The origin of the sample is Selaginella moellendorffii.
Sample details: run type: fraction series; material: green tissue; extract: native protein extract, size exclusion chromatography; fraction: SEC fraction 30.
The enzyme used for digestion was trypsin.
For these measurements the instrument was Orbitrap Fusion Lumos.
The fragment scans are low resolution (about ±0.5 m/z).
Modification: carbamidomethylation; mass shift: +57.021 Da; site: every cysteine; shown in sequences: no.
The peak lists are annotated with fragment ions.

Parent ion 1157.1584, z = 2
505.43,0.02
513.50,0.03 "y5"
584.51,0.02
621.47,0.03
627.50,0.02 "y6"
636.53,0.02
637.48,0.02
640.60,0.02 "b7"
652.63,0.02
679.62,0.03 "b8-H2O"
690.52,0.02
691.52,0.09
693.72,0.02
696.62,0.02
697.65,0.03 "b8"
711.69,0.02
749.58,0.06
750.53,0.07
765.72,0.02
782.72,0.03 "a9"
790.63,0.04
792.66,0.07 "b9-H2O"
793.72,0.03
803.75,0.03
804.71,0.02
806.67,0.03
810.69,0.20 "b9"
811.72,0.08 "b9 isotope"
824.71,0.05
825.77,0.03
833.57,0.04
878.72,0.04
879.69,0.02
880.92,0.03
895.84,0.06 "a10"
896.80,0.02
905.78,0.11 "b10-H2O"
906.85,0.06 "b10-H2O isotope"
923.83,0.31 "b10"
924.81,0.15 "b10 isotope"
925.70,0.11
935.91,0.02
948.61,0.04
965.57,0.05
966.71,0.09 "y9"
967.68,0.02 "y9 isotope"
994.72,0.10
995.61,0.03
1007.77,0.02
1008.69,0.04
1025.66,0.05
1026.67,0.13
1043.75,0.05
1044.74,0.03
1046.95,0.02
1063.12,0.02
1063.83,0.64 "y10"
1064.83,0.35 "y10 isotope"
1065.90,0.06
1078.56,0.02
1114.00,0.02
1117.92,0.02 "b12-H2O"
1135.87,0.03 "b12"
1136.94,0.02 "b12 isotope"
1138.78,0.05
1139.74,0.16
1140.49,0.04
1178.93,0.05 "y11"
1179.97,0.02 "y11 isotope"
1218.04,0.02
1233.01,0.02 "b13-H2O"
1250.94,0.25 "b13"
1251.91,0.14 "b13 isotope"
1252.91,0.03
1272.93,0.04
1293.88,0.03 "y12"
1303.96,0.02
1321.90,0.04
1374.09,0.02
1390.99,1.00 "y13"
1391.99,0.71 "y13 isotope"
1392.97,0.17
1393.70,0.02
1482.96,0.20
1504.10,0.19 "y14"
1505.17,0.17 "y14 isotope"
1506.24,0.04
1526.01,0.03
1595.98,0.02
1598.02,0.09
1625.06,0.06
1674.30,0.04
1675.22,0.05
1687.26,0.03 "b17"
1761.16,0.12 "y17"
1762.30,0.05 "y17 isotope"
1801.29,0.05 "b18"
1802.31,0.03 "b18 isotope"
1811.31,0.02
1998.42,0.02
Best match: LLGGLVSGLLPDDPPELNPVLGK
Reliability: weak
Close rivals: LLGGIVSGLLPDDPPELNPVLGK [weak]
Observed mass: 2312.302 Da